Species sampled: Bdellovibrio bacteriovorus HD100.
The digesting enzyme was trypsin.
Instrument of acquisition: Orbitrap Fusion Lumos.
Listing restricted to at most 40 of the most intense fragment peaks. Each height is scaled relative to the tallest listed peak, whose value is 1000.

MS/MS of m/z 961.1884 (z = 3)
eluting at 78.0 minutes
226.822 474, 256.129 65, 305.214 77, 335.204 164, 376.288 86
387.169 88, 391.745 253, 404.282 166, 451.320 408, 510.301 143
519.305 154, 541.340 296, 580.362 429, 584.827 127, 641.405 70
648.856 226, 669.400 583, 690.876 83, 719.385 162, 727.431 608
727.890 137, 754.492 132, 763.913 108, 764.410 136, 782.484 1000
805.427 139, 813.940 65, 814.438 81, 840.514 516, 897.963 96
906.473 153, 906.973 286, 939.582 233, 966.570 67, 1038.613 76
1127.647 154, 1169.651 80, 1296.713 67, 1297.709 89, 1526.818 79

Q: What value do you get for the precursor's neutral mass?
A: Evaluating 3 × (m/z − 1.00728) gives 2880.543 Da.

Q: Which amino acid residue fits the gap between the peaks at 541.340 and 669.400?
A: They sit 128.060 apart, and that matches glutamine (Q) (residue mass 128.059).

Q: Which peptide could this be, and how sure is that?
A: (+304.21)-VHQIPSAMQTGATQGMVLFEK(+304.21) - near certain, 99%

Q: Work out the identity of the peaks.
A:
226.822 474 [?], 256.129 65 [internal PSA], 305.214 77 [cleaved tag], 335.204 164 [b3²⁺], 376.288 86 [a1]
387.169 88 [internal PSAM], 391.745 253 [b4²⁺], 404.282 166 [b1], 451.320 408 [y1], 510.301 143 [b7-H2O²⁺]
519.305 154 [b7²⁺], 541.340 296 [b2], 580.362 429 [y2], 584.827 127 [b8²⁺], 641.405 70 [a3]
648.856 226 [b9²⁺], 669.400 583 [b3], 690.876 83 [?], 719.385 162 [?], 727.431 608 [y3]
727.890 137 [b11²⁺], 754.492 132 [a4], 763.913 108 [?], 764.410 136 [?], 782.484 1000 [b4]
805.427 139 [b13-NH3²⁺], 813.940 65 [b13²⁺], 814.438 81 [b13²⁺ M+1], 840.514 516 [y4], 897.963 96 [b15-NH3²⁺]
906.473 153 [b15²⁺], 906.973 286 [b15²⁺ M+1], 939.582 233 [y5], 966.570 67 [b6], 1038.613 76 [?]
1127.647 154 [y7], 1169.651 80 [?], 1296.713 67 [b9], 1297.709 89 [b9 M+1], 1526.818 79 [?]